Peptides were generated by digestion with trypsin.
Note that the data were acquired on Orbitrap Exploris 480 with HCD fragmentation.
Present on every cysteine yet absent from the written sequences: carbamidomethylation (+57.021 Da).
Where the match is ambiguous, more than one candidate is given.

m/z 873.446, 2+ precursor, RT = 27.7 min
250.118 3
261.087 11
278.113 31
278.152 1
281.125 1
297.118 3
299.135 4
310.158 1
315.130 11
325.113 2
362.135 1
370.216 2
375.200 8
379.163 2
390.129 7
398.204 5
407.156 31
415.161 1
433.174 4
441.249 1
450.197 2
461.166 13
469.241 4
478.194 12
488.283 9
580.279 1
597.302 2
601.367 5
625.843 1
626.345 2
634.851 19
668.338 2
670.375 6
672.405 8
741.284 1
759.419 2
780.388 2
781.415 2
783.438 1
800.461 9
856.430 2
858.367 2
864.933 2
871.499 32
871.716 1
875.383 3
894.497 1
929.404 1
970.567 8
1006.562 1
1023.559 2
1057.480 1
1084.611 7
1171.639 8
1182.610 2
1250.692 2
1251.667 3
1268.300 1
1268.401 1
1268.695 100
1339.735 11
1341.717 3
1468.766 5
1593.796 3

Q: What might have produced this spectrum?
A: YNEAPSNVAQAIIEAR
Posterior probability: 0.99

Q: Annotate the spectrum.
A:
375.200	y3
488.283	y4
601.367	y5
672.405	y6
800.461	y7
871.499	y8
970.567	y9
1084.611	y10
1171.639	y11
1268.695	y12
634.851	y12^2
1339.735	y13
670.375	y13^2
1468.766	y14
278.113	b2
407.156	b3
478.194	b4
875.383	b8
783.438	y7-17
1250.692	y12-18
1251.667	y12-17
625.843	y12-18^2
261.087	b2-17
390.129	b3-17
461.166	b4-17
858.367	b8-17
929.404	b9-17
250.118	a2
379.163	a3
450.197	a4
864.933	precursor-17^2
281.125	int. PSN-18
297.118	int. NEA-18
299.135	int. PSN
315.130	int. NEA
398.204	int. PSNV
469.241	int. PSNVA
597.302	int. PSNVAQ

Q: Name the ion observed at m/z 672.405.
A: For m/z 672.405, the assignment is y6: the last 6 residues (AIIEAR), charge 1+.

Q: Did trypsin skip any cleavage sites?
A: No missed sites.

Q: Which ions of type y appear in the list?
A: y3, y4, y5, y6, y7, y8, y9, y10, y11, y12, y13 and y14.